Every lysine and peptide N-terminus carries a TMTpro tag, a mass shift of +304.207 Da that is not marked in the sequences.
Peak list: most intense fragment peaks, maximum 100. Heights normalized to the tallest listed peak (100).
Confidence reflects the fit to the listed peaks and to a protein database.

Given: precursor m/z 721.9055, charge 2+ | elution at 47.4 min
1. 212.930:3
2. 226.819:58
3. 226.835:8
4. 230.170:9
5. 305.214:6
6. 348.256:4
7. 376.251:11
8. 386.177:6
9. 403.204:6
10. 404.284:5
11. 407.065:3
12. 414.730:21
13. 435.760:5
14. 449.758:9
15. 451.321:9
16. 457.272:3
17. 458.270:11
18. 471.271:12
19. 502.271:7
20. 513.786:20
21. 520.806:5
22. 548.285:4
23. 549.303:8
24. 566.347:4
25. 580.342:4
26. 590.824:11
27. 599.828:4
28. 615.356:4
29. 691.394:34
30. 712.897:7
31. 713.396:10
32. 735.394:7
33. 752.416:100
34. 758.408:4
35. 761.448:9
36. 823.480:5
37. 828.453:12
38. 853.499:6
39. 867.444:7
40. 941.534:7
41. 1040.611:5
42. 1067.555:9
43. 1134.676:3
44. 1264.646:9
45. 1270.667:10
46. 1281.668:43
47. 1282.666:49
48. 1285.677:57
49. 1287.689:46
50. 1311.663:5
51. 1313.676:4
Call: ASIDHLVNNR
Confidence: 99%
Modified residues: only the fixed ones
Theoretical neutral mass: 1441.7962 Da
Explained intensity: 40%
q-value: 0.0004
Source protein: NADH dehydrogenase I chain M (nuoM, Q6MGN7)
Position in protein: 486-495
Taxon: Bdellovibrio bacteriovorus
Residues whose order the peaks leave open: S2-I3, N8-R10
Peak annotations: 305.214 intact tag, 348.256 a1, 376.251 b1, 386.177 y3-NH3, 403.204 y3, 414.730 b5^2+, 471.271 b6^2+, 502.271 y4, 520.806 b7^2+, 615.356 y5, 691.394 b4, 712.897 prec-H2O^2+, 713.396 prec-NH3^2+, 735.394 y6-NH3, 752.416 y6, 828.453 b5, 867.444 y7, 941.534 b6, 1040.611 b7, 1067.555 y9

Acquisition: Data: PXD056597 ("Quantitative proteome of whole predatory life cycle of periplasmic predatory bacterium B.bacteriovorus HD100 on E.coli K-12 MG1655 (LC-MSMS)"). Species of origin: Bdellovibrio bacteriovorus HD100. Recorded for this sample: strain: HD100 and K-12 MG1655; material: cell pellet; genotype: wild type; medium: Ca/HEPES buffer. enzyme=trypsin. The instrument in this experiment was Orbitrap Fusion Lumos.